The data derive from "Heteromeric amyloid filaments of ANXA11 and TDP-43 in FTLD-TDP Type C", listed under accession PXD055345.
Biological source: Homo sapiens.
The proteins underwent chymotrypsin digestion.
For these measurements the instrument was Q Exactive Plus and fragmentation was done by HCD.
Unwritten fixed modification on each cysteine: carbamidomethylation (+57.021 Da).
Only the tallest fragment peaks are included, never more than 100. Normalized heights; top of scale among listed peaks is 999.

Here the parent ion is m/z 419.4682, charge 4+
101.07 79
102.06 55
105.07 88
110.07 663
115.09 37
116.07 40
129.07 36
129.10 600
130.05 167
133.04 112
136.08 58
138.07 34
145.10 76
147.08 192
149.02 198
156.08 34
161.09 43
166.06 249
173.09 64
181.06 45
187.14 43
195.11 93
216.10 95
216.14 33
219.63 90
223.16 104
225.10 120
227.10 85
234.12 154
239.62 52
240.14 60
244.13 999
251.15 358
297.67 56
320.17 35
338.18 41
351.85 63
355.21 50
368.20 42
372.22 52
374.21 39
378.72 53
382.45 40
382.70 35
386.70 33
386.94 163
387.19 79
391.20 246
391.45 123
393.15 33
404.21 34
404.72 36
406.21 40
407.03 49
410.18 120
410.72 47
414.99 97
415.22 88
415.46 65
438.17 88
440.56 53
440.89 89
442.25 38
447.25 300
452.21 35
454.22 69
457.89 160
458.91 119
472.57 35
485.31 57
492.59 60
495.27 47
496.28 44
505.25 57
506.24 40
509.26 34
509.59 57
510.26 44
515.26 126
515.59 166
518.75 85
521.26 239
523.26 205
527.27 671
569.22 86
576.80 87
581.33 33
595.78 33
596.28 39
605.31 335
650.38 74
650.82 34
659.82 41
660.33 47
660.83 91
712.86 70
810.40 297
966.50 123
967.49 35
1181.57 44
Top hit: IHSQGVCHRDIKPQ
How sure: very high
Close rivals: n/a
Formula: C70H115N25O21S; Calculated monoisotopic mass: 1673.8420 Da; Bonds covered: 12 of 13; Protein match: Glycogen synthase kinase-3 alpha (GSK3A, P49840); Taxon: Homo sapiens
Fragment matches: 244.13: y2, 527.27: y8++, 110.07: H immonium, 251.15: b2, 605.31: y10++, 447.25: y7++, 391.20: y13++++, 521.26: y13+++, 523.26: b5, 147.08: y1, 130.05: y1-NH3, 391.45: y13++++ isotope, 410.18: internal HSQG, 225.10: internal HS, 133.04: C(cam) immonium, 223.16: a2, 216.10: internal SQ, 660.83: y11-NH3++, 576.80: y9++, 569.22: internal CHRD, 227.10: y2-NH3, 518.75: y8-NH3++, 101.07: Q immonium, 712.86: y12++, 351.85: y8+++, 485.31: y4, 505.25: b5-H2O, 378.72: y6++, 372.22: y3, 495.27: a5, 510.26: b13+++, 338.18: b3, 596.28: b10++ isotope, 129.07: y1-H2O, 320.17: b3-H2O, 595.78: b10++